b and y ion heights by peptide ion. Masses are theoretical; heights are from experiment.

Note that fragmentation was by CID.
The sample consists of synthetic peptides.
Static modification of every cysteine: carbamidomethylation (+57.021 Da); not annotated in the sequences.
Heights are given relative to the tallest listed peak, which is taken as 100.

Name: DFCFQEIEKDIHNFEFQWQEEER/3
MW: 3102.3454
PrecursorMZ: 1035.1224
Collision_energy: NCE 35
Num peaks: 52
304.162 2 y2
423.133 11 b3
433.204 8 y3
502.725 2 y7++
562.247 18 y4
570.202 3 b4
599.266 2 b9++
690.305 18 y5
698.260 3 b5
713.321 3 b11++
714.315 6 y10++
771.336 5 y11++
781.851 38 b12++
827.303 19 b6
838.872 43 b13++
839.866 60 y12++
876.385 54 y6
896.408 100 y13++
912.406 24 b14++
940.387 17 b7
953.921 11 y14++
976.928 57 b15++
1004.443 43 y7
1017.969 18 y15++
1050.462 10 b16++
1069.430 8 b8
1082.490 18 y16++
1114.491 29 b17++
1139.032 28 y17++
1151.512 71 y8
1197.525 6 b9
1203.553 17 y18++
1207.531 8 b18++
1267.583 15 y19++
1271.560 6 b19++
1280.554 35 y9
1312.551 76 b10
1336.082 12 b20++
1341.117 51 y20++
1400.603 17 b21++
1421.132 23 y21++
1425.635 28 b11
1427.623 43 y10
1465.124 13 b22++
1494.667 2 y22++
1541.666 49 y11
1562.694 7 b12
1676.737 4 b13
1678.724 5 y12
1791.808 3 y13
1823.806 1 b14
1906.835 2 y14

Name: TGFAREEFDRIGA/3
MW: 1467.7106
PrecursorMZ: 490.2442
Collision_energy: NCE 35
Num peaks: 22
159.076 6 b2
306.145 5 b3
331.666 1 b6++
339.682 4 y6++
377.182 2 b4
396.188 6 b7++
416.262 3 y4
468.725 2 y8++
469.722 5 b8++
527.235 1 b9++
531.289 9 y5
533.283 1 b5
546.775 7 y9++
582.294 53 y10++
605.286 3 b10++
655.828 100 y11++
661.828 3 b11++
662.326 4 b6
678.357 11 y6
684.339 38 y12++
690.339 7 b12++
791.368 2 b7

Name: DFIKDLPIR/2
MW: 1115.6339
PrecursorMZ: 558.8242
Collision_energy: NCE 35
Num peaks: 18
175.119 7 y1
263.103 46 b2
288.203 3 y2
371.235 27 y6++
376.187 15 b3
385.256 27 y3
427.777 58 y7++
471.768 3 b8++
498.340 84 y4
501.311 94 y8++
504.282 5 b4
613.367 100 y5
619.309 34 b5
732.393 9 b6
741.462 96 y6
829.445 6 b7
854.546 23 y7
942.529 5 b8